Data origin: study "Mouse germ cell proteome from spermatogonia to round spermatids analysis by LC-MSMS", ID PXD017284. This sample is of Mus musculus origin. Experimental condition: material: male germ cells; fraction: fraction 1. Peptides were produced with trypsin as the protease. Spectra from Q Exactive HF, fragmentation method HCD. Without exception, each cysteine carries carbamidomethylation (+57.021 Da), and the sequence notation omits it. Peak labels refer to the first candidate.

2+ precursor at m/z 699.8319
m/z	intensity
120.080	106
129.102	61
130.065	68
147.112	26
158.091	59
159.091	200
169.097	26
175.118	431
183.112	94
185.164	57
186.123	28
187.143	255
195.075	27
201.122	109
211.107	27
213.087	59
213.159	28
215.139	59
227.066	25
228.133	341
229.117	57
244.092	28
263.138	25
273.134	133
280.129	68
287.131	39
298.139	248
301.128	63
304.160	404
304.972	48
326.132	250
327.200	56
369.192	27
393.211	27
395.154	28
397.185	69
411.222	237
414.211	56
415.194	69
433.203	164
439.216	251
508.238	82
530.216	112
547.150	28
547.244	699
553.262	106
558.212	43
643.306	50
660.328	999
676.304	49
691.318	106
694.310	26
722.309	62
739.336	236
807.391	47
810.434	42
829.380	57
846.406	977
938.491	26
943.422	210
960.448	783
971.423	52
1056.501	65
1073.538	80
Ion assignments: 175.118 (y1 +R); 304.160 (y2 +E); 433.203 (y3 +E); 547.244 (y4 +N); 660.328 (y5 +L); 846.406 (y6 +W); 960.448 (y7 +N); 1073.538 (y8 +L); 227.066 (b2 +(-17.03)-QD); 326.132 (b3 +V); 439.216 (b4 +L); 553.262 (b5 +N); 739.336 (b6 +W); 158.091 (y1-17); 287.131 (y2-17); 415.194 (y3-18); 530.216 (y4-17); 643.306 (y5-17); 829.380 (y6-17); 943.422 (y7-17); 1056.501 (y8-17); 722.309 (b6-17); 298.139 (a3); 411.222 (a4); 691.318 (precursor-17^2); 185.164 (int(VL-28)); 213.159 (int(VL)); 228.133 (int(LN)); 244.092 (int(NE)); 273.134 (int(NW-28)); 301.128 (int(NW)); 327.200 (int(VLN)); 414.211 (int(LNW)); 159.091 (W immonium)
Peptide candidates:
* (-17.03)-QDVLNWLNEER [99%]
Molecular formula: C61H91N17O21
Share of listed intensity explained: 82%
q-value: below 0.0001
Species: Mus musculus
Order not shown by the fragments: Q1-D2